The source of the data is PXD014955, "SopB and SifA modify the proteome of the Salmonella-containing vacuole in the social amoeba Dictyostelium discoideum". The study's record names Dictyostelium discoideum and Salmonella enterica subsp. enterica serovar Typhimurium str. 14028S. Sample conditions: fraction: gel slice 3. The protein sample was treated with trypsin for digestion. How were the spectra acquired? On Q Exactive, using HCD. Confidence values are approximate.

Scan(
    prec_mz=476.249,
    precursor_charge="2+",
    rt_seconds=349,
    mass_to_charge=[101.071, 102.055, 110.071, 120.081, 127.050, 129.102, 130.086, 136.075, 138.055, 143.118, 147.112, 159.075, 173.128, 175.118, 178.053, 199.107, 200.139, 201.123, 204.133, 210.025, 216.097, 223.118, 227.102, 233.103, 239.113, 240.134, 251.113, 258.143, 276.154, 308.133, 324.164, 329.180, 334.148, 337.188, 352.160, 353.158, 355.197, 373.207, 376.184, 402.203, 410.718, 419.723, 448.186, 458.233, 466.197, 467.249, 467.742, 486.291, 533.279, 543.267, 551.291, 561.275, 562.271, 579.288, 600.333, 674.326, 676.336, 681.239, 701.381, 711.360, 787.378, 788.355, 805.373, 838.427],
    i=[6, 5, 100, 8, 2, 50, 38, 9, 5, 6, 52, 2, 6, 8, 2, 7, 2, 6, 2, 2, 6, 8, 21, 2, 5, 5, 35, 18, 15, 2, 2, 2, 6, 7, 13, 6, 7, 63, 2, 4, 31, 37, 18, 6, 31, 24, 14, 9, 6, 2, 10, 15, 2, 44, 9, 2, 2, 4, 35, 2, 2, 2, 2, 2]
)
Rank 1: (+42.01)-AHTNLPEK
Chance of being right: 0.99
Runners-up: nothing close
Formula: C41H66N12O14; Matched intensity: 77%; Bond coverage: 7 of 7; Species: Dictyostelium discoideum; Observed mass: 950.483 Da
Explained peaks: 102.055 (immonium E), 110.071 (immonium H), 129.102 (y1-H2O), 130.086 (y1-NH3), 147.112 (y1), 199.107 (internal-PE-CO), 216.097 (internal-TN), 223.118 (a2), 227.102 (internal-PE), 233.103 (b2-H2O), 239.113 (internal-HT), 251.113 (b2), 258.143 (y2-H2O), 276.154 (y2), 324.164 (a3), 329.180 (internal-TNL), 334.148 (b3-H2O), 352.160 (b3), 353.158 (internal-HTN), 355.197 (y3-H2O), 373.207 (y3), 410.718 (y7-H2O++), 419.723 (y7++), 486.291 (y4), 551.291 (a5), 561.275 (b5-H2O), 579.288 (b5), 600.333 (y5), 676.336 (b6), 701.381 (y6), 787.378 (b7-H2O), 788.355 (b7-NH3)